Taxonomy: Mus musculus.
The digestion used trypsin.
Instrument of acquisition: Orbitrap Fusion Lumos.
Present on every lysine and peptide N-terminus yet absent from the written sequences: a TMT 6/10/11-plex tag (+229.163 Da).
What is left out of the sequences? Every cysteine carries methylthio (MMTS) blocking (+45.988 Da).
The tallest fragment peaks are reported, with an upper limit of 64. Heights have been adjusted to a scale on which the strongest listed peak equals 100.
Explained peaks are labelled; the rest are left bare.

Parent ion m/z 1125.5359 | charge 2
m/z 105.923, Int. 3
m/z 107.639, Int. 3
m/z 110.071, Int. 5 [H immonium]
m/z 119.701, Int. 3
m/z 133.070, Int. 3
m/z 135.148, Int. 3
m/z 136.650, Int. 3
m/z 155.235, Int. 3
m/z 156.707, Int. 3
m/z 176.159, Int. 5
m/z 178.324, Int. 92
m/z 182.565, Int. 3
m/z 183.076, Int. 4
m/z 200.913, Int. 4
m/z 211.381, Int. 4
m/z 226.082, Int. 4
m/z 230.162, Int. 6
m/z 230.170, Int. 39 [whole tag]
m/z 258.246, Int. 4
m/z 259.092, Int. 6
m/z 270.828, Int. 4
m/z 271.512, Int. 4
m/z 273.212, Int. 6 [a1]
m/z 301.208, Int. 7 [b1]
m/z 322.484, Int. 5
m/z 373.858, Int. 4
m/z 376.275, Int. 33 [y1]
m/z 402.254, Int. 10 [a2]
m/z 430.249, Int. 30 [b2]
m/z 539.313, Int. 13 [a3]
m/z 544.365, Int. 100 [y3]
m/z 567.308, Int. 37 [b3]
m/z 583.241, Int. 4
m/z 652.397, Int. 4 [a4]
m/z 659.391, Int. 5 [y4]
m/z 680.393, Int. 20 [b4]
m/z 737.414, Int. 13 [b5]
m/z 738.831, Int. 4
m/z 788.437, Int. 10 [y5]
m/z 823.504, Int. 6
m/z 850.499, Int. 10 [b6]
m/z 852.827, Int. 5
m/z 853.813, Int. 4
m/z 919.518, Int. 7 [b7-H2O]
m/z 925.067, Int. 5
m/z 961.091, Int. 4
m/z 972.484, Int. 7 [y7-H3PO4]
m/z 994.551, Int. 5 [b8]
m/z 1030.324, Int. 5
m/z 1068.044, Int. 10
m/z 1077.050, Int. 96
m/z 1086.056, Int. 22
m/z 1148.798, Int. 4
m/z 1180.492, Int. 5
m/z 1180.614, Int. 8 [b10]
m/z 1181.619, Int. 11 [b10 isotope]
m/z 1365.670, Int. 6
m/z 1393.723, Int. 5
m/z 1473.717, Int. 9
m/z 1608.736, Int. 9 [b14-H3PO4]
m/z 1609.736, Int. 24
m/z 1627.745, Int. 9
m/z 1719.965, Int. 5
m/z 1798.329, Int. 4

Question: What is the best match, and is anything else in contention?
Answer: AEHLGLSGADS[+79.9663]DEDPAK
Conf.: very high
Also possible: none in contention

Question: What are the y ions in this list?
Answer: y1, y3, y4 and y5.

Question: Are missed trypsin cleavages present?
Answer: None.

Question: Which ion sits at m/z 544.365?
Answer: At m/z 544.365 the ion is y3, which denotes the last 3 residues (PAK), charge 1+.